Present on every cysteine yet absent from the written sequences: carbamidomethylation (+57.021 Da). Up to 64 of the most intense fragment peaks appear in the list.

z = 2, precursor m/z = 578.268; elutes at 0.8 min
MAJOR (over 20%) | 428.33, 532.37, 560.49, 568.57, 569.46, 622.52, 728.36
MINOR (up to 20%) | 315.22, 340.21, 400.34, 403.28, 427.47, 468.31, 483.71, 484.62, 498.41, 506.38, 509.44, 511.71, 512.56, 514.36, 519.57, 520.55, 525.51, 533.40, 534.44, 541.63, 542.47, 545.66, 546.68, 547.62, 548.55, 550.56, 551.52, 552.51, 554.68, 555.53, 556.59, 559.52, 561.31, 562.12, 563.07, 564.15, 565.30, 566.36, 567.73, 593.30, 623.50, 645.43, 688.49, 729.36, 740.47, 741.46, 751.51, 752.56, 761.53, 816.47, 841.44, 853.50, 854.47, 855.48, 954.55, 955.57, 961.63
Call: SNILPYQSSM[Oxidation]
Probability: 0.99
Modified residues: oxidation on M10 | Molecular formula: C49H78N12O18S | Calculated monoisotopic mass: 1154.5278 Da | Share of listed intensity explained: 30% | Bonds covered: 6 of 9
Assignments:
- b3, 315.22
- y3, 340.21
- a4, 400.34
- b4, 428.33
- y4, 468.31
- b5, 525.51
- b6, 688.49
- y6, 728.36
- y6 iso1, 729.36
- b7, 816.47
- y7, 841.44
- y8, 954.55
- y8 iso1, 955.57

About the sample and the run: The peptides come from proteins digested with trypsin. The experiment used LTQ Orbitrap Velos as its mass spectrometer. MS2 resolution: low (0.5 m/z tolerance).